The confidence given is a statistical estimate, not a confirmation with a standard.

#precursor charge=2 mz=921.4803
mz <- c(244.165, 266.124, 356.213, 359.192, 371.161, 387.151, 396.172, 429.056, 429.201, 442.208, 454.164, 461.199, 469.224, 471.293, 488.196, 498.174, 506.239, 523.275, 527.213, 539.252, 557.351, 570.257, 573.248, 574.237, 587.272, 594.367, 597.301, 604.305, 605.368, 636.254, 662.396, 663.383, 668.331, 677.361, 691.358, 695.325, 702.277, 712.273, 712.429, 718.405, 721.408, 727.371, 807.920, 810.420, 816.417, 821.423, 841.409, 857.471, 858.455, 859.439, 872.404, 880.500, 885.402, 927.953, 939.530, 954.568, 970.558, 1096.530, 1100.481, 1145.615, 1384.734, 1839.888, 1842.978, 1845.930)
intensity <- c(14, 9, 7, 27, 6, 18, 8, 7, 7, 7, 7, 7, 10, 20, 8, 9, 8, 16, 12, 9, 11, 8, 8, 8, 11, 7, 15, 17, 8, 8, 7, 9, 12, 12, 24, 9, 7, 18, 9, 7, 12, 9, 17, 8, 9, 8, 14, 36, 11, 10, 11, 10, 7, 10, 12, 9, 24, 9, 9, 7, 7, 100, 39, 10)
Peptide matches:
* VTEQEVDAIGQTLVDPK: fairly high, 90%
PTMs: none
Monoisotopic mass: 1840.9418 Da
Precursor error: +2.3 ppm
Explained intensity: 18%
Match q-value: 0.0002
Source protein: Deoxyhypusine hydroxylase (DOHH, Q9BU89)
Residues: 2-18
Organism: Homo sapiens
Observed mass: 1840.946 Da
Assigned peaks: 244.17 is y2, 359.19 is y3, 857.47 is y8, 970.56 is y9, 1384.73 is y13, 821.42 is y15++, 587.27 is b5, 872.40 is b8, 668.33 is b6-H2O

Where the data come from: Sample: Homo sapiens. Digestion enzyme: trypsin. Tandem mass spectra were obtained on timsTOF Pro. Where isotope peaks gave a fragment's charge, it was converted to its singly charged m/z.